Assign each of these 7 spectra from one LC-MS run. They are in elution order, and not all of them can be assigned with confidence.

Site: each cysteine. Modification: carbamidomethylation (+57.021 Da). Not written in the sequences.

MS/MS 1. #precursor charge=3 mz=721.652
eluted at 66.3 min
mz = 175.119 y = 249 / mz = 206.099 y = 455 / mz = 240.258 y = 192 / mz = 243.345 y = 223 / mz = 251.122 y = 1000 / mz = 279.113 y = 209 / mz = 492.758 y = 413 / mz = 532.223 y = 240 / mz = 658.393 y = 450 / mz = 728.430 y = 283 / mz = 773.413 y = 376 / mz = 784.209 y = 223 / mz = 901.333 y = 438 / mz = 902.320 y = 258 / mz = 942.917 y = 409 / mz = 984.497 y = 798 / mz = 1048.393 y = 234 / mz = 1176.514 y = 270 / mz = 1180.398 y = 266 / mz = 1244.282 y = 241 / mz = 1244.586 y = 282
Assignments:
658.393 y_7
773.413 y_8
984.497 y_10
492.758 y_10(2+)
1244.586 y_12
942.917 y_18(2+)
279.113 b_2
901.333 b_8-H2O
902.320 b_8-NH3
251.122 a_2
Top candidate: MFGQSCHAMEPNN[+0.9840]GVNAGIK
How sure: fairly confident
PTMs: deamidation on N13
Formula: C89H139N27O30S3
Cleavages seen: 5 of 19
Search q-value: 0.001
Protein match: Dipeptidase PepV (BATR1942_12795, A0ABN3ZEQ4)
Location: 262-281
Neutral mass: 2161.934 Da

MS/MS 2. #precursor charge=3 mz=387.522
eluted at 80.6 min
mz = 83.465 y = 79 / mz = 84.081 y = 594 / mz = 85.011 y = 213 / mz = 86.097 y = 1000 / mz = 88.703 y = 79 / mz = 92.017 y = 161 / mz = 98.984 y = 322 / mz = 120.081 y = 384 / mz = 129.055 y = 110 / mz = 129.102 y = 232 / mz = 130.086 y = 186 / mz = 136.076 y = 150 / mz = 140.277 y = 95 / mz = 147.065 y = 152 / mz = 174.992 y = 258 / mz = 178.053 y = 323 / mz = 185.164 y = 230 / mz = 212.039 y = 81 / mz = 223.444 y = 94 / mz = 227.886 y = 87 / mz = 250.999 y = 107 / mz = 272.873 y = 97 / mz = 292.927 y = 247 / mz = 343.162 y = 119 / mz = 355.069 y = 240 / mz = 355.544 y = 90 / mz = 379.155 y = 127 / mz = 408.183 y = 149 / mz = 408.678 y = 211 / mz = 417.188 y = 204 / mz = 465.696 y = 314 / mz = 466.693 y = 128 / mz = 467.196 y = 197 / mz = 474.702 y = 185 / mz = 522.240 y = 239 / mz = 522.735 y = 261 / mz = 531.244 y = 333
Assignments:
417.188 y_7(2+)
474.702 y_8(2+)
531.244 y_9(2+)
129.102 y_1-H2O
130.086 y_1-NH3
408.183 y_7-H2O(2+)
408.678 y_7-NH3(2+)
465.696 y_8-H2O(2+)
522.240 y_9-H2O(2+)
522.735 y_9-NH3(2+)
185.164 a_2
84.081 imm. K-NH3
86.097 imm. L/I
136.076 imm. Y
Top candidate: VLDYIDSGIK + a calcium ion in place of two protons (+37.947 Da) (site open)
How sure: doubtful
Neutral mass: 1159.544 Da

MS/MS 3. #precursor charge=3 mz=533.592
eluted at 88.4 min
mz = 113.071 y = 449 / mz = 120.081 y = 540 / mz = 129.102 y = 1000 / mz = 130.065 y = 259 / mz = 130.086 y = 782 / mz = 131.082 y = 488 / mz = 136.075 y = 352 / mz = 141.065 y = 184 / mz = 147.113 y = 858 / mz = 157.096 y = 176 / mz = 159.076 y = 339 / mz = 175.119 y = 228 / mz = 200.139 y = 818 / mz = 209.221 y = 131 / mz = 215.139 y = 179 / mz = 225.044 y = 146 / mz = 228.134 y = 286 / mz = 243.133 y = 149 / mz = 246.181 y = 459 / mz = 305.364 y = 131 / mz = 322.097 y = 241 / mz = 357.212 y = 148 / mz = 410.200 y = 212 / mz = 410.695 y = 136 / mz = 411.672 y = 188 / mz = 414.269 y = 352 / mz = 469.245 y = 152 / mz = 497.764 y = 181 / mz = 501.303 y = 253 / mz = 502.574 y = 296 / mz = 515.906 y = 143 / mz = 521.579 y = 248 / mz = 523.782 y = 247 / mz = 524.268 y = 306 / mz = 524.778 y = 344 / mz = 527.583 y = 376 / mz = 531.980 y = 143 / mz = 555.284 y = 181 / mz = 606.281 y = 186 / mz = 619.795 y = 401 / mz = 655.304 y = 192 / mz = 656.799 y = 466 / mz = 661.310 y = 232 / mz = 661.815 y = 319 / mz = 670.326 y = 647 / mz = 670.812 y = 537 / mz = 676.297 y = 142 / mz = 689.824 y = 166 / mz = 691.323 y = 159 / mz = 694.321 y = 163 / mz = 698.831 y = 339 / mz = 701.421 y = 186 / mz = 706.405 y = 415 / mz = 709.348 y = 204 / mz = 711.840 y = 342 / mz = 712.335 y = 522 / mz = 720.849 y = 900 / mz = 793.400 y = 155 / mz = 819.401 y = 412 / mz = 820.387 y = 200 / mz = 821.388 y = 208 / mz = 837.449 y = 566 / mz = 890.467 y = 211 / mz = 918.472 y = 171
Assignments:
147.113 y_1
414.269 y_4
501.303 y_5
701.421 y_7
555.284 y_11(2+)
619.795 y_12(2+)
670.326 y_13(2+)
720.849 y_14(2+)
159.076 b_2
129.102 y_1-H2O
130.086 y_1-NH3
661.310 y_13-H2O(2+)
661.815 y_13-NH3(2+)
711.840 y_14-H2O(2+)
712.335 y_14-NH3(2+)
141.065 b_2-H2O
131.082 a_2
527.583 p-H2O(3+)
Top candidate: GTTTEDIAASISPGLK + a calcium ion in place of two protons (+37.947 Da) (site open)
How sure: fairly confident
Protein match: Threonine--tRNA ligase (thrS, A0ABM5LZS5)
Location: 20-35
Neutral mass: 1597.754 Da

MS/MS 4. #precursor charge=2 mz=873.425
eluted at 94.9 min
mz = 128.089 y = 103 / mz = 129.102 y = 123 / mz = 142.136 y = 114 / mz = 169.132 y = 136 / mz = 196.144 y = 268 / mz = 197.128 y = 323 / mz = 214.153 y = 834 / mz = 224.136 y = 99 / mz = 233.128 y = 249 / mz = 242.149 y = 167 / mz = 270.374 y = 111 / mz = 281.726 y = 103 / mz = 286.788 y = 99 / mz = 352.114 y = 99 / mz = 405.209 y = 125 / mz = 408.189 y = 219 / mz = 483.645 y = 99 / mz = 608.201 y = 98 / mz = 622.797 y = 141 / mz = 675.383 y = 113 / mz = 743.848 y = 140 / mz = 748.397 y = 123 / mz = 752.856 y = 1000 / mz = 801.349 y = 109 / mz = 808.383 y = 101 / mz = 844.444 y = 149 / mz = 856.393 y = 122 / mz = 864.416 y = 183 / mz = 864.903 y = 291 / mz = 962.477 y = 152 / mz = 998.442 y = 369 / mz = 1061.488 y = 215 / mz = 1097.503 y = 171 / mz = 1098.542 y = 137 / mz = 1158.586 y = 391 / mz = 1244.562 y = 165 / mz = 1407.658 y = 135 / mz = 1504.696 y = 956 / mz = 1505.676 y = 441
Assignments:
405.209 y_4
998.442 y_11
1097.503 y_12
1244.562 y_13
622.797 y_13(2+)
1407.658 y_14
1504.696 y_15
752.856 y_15(2+)
242.149 b_2
748.397 b_6
129.102 y_1-H2O
743.848 y_15-H2O(2+)
224.136 b_2-H2O
844.444 b_8-H2O
214.153 a_2
864.416 p-H2O(2+)
864.903 p-NH3(2+)
408.189 int. PYF
Top candidate: QIPYFVGGSADLAGSNK with a sodium ion in place of a proton (+21.982 Da) (unlocalised)
How sure: tentative
Neutral mass: 1744.835 Da

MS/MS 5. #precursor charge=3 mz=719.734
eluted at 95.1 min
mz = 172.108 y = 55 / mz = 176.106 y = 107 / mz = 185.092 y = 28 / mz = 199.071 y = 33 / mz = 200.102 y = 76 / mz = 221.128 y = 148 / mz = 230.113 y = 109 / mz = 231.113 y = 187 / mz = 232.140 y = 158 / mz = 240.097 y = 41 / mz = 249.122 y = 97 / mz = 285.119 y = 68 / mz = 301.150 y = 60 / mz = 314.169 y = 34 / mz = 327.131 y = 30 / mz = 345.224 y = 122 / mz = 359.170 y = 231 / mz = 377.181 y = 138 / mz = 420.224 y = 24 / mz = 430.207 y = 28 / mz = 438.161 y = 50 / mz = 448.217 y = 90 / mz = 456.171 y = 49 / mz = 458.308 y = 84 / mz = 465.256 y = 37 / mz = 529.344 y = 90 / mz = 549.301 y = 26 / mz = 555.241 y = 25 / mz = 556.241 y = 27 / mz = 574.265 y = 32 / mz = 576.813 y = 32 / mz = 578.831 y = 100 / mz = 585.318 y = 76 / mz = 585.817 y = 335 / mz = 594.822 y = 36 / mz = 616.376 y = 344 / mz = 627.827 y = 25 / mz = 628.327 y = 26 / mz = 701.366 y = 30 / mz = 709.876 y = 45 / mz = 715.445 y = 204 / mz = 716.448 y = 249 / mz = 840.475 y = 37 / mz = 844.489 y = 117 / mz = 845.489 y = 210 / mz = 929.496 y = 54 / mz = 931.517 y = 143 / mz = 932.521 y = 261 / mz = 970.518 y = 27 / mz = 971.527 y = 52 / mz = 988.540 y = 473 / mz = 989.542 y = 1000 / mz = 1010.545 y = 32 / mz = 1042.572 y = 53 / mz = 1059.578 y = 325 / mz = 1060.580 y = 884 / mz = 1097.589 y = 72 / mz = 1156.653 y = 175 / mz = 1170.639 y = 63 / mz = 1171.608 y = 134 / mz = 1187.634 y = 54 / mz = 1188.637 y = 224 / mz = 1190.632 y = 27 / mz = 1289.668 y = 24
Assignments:
1156.653 y_11
578.831 y_11(2+)
1097.589 b_11
1042.572 y_10-NH3
185.092 b_2-H2O
Top candidate: TTTGNVELAIPSDVAVKAELK as its M+1 isotope
How sure: doubtful
Neutral mass: 2156.180 Da (M+1 peak)

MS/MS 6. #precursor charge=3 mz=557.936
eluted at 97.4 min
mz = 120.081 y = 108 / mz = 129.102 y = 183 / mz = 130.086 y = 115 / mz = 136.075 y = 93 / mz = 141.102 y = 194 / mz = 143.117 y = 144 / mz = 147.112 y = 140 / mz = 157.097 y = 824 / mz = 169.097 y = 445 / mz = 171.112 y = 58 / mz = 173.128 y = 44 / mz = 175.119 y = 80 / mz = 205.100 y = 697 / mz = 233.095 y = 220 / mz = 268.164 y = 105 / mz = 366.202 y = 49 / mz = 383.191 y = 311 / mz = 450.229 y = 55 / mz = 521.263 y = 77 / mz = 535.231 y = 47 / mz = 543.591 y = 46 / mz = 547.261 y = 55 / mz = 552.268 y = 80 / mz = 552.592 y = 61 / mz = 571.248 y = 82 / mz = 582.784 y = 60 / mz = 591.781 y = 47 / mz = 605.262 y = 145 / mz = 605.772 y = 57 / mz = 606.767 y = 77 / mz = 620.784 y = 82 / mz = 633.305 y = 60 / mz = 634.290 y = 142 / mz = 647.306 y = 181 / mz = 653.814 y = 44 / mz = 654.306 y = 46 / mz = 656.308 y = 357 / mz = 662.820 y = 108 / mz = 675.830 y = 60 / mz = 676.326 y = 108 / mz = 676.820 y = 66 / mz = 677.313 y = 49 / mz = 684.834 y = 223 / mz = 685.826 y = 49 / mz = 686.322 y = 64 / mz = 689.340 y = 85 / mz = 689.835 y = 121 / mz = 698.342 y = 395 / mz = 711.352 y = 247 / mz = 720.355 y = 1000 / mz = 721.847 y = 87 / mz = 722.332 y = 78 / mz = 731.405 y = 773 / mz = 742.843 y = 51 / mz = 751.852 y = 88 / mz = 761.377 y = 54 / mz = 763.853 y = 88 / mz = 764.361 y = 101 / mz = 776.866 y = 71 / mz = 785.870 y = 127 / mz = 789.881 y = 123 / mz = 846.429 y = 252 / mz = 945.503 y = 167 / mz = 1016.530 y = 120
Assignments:
147.112 y_1
684.834 y_14(2+)
720.355 y_15(2+)
785.870 y_16(2+)
233.095 b_2
846.429 b_9
129.102 y_1-H2O
130.086 y_1-NH3
675.830 y_14-H2O(2+)
676.326 y_14-NH3(2+)
711.352 y_15-H2O(2+)
776.866 y_16-H2O(2+)
205.100 a_2
552.268 p-NH3(3+)
Top candidate: TMAGGITTIAGEAIAEK + a calcium ion in place of two protons (+37.947 Da) (site open)
How sure: doubtful
Neutral mass: 1670.786 Da

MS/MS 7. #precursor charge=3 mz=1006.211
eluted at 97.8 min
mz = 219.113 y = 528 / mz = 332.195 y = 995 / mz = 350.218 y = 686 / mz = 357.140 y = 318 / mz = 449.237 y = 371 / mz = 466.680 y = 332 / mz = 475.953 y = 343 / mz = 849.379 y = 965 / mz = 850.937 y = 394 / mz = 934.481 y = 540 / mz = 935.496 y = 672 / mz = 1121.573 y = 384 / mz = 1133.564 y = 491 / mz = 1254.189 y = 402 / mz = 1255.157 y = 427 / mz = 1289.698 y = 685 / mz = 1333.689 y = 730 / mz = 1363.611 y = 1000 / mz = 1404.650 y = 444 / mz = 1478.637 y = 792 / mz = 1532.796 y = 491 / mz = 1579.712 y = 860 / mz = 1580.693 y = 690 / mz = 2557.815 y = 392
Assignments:
1121.573 y_10
1532.796 y_14
1254.189 y_23(2+)
1289.698 y_24(2+)
350.218 b_3
Top candidate: VIHSALEQSALPVHAVQLIEDTSKETAK as its M+2 isotope
How sure: tentative
Neutral mass: 3015.611 Da (M+2 peak)

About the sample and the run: Biological source: Bacillus atrophaeus ATCC 9372. Recorded for this sample: strain: ATCC 9372; material: spores; extract: SDS-PAGE single band, trypsin digest. Proteins were digested with trypsin. Instrument for these spectra: Q Exactive HF.